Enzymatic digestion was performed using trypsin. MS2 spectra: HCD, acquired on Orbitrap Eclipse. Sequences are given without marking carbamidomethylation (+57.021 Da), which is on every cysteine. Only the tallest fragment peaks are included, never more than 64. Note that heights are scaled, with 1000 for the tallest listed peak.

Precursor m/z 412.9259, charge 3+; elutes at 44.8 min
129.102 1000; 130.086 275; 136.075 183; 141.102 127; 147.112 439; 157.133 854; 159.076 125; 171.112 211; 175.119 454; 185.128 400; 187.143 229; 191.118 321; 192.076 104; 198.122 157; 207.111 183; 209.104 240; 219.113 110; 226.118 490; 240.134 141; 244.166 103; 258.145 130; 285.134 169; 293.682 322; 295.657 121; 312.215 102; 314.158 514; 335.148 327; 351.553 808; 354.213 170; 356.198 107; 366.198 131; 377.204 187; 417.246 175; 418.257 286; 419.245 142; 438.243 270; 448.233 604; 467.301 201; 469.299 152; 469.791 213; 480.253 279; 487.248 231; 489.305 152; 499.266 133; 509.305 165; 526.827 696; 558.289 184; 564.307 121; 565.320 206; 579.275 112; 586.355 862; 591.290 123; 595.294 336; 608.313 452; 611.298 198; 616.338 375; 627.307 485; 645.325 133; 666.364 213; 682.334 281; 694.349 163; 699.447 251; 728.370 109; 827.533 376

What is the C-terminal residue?
Lysine, i.e. K.

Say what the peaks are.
{"147.112": "y1 +K", "489.305": "y5", "586.355": "y6 +P", "293.682": "y6²⁺", "699.447": "y7 +L", "827.533": "y8 +K", "526.827": "y10²⁺ +PQ", "351.553": "y10³⁺", "185.128": "b2 +LA", "129.102": "y1-H2O", "130.086": "y1-NH3", "469.299": "y9-H2O²⁺", "469.791": "y9-NH3²⁺", "157.133": "a2", "226.118": "int. PAG", "354.213": "int. PQK", "467.301": "int. PQKL"}

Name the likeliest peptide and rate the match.
LAPQKLPAGTLK 99%
Probable second peptide in the scan: KETGAASFLCR, 3+, precursor 413.88. Ions: y1 175.119, b2 258.145, y2 335.148, y3 448.233, b5 487.248, b6 558.289, y5 682.334